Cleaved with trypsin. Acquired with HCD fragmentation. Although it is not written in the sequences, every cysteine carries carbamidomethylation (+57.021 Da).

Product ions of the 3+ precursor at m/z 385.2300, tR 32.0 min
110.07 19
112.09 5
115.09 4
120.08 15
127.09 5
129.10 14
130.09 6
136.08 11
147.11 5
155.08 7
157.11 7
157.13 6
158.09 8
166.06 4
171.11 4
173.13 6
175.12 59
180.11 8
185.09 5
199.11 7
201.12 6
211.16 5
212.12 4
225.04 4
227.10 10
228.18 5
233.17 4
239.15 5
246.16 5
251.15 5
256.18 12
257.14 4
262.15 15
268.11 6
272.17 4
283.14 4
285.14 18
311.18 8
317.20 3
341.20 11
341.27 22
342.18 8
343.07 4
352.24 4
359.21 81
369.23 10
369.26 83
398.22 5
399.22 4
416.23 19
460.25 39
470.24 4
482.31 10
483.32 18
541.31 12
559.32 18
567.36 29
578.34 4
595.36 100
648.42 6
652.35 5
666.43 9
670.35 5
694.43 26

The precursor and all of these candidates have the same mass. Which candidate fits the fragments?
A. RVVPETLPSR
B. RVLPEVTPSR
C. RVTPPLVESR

RVLPEVTPSR, listed as B.

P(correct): 99%
Identified fragments: 112.09 Imm-R-17, 120.08 b2-17^2, 157.11 y1-18, 158.09 y1-17, 171.11 int. TP-28, 173.13 int. VT-28, 175.12 y1, 180.11 y3^2, 185.09 int. PS, 199.11 int. TP, 201.12 int. VT, 227.10 int. PE, 228.18 a2, 239.15 b2-17, 256.18 b2, 262.15 y2, 341.20 y3-18, 341.27 a3, 342.18 y3-17, 352.24 b3-17, 359.21 y3, 369.26 b3, 460.25 y4, 541.31 y5-18, 559.32 y5, 567.36 a5, 578.34 b5-17, 595.36 b5, 666.43 a6, 670.35 y6-18, 694.43 b6